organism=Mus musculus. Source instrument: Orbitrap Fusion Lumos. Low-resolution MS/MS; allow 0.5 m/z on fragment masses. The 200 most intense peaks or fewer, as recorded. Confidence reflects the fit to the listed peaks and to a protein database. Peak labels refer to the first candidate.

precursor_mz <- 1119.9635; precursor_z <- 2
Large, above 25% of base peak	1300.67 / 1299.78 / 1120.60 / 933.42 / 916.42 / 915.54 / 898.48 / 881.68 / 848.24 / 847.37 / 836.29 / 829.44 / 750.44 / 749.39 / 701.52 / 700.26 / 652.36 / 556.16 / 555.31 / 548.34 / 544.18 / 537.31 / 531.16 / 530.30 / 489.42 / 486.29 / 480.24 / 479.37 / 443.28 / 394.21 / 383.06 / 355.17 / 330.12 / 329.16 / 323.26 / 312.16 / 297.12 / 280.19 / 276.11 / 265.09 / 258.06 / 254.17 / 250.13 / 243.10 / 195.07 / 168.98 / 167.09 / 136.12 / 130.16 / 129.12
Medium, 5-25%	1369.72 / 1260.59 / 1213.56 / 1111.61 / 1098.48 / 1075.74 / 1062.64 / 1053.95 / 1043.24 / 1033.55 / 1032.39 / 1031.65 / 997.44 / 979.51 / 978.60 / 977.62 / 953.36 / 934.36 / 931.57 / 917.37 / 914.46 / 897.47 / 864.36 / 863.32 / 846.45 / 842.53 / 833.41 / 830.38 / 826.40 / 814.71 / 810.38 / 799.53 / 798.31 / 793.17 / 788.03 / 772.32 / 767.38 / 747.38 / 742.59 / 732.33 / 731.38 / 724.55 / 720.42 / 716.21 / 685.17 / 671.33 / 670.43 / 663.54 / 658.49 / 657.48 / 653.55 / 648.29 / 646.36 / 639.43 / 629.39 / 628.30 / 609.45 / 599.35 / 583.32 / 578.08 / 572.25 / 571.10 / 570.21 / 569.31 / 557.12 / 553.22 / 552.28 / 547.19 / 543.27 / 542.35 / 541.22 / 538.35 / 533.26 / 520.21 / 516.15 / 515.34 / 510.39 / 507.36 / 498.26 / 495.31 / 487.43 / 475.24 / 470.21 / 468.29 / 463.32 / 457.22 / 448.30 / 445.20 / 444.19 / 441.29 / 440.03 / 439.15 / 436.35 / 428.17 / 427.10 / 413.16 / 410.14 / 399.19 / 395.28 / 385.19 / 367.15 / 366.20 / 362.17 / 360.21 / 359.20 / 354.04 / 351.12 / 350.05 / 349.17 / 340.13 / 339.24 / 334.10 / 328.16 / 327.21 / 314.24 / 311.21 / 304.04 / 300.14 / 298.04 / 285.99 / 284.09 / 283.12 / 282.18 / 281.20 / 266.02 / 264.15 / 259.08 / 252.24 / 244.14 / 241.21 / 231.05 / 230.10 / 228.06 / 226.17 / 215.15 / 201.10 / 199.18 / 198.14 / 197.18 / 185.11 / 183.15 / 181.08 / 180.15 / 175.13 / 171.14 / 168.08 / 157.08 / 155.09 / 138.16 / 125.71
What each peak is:
| m/z | ion |
|---|---|
| 276.11 | y2 +EK |
| 486.29 | y4 +PI |
| 847.37 | y7 +PPS[+79.9663] |
| 129.12 | y1-H2O |
| 555.31 | y5-H3PO4 |
| 652.36 | y6-H3PO4 |
| 749.39 | y7-H3PO4 |
| 836.29 | y8-H3PO4 |
| 1213.56 | y11-H3PO4 |
| 183.15 | b2-H3PO4 |
| 280.19 | b3-H3PO4 |
| 351.12 | b4-H3PO4 |
| 479.37 | b5-H3PO4 |
| 646.36 | b6-H3PO4 |
| 350.05 | a3 |
| 933.42 | y9-H3PO4 or b17-H3PO4++ |
| 480.24 | b5-H3PO4 M+1 |
| 487.43 | y4 M+1 |
| 556.16 | y5-H3PO4 M+1 |
| 848.24 | y7 M+1 |
Proposed peptide: LS[+79.9663]PAKS[+79.9663]PSLS[+79.9663]PSPPS[+79.9663]PIEK (likely, 75%) / LS[+79.9663]PAKS[+79.9663]PS[+79.9663]LSPSPPS[+79.9663]PIEK (unlikely, 15%)
Protein: Microtubule-associated protein 1B (Map1b, P14873)
Residues: 1246-1264
Precursor neutral mass: 2237.912 Da